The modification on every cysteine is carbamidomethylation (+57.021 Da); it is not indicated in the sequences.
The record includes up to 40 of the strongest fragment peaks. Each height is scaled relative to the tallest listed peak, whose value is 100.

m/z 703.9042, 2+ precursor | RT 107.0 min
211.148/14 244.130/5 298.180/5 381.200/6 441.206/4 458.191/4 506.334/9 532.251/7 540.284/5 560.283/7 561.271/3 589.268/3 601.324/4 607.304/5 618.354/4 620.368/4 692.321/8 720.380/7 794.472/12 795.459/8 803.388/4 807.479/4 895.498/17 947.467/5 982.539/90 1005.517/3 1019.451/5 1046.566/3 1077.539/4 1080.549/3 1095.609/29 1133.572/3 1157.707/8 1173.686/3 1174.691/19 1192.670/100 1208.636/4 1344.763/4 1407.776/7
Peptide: TIPLSTSSNFLVK
ID confidence: high
Chemical formula: C64H107N15O20 | Monoisotopic mass: 1405.7817 Da | Precursor error: +8.6 ppm | Intensity explained: 61% | Bond coverage: 6 of 12 | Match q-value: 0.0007 | Protein match: Ubinuclein-2 (ubn2.L, A0A974D4G4) | Taxon: Xenopus laevis | Measured neutral mass: 1405.794 Da | Order taken from the database: T1-I2, T6-S8, F10-K13
Marked peaks:
  211.15 internal IP
  298.18 internal PLS
  506.33 y4
  620.37 y5
  895.50 y8
  982.54 y9
  1095.61 y10
  1192.67 y11

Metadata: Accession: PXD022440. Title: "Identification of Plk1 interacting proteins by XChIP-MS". Origin (species): Xenopus laevis. The study asks which chromatin-bound and nuclear proteins interact with Polo-like kinase 1 during unperturbed DNA replication in Xenopus egg extracts. Sperm nuclei replicated in extract for 15 or 60 minutes were cross-linked, their chromatin was sheared, and it was immunoprecipitated with anti-Plk1 or pre-immune control serum before shotgun proteomics. Experimental condition: material: chromatin immunoprecipitate from sperm nuclei replicated in egg extract; extract: formaldehyde cross-linked chromatin immunoprecipitation, in-gel tryptic digest. Digestion enzyme: trypsin. Tandem mass spectra were obtained on TripleTOF 4600.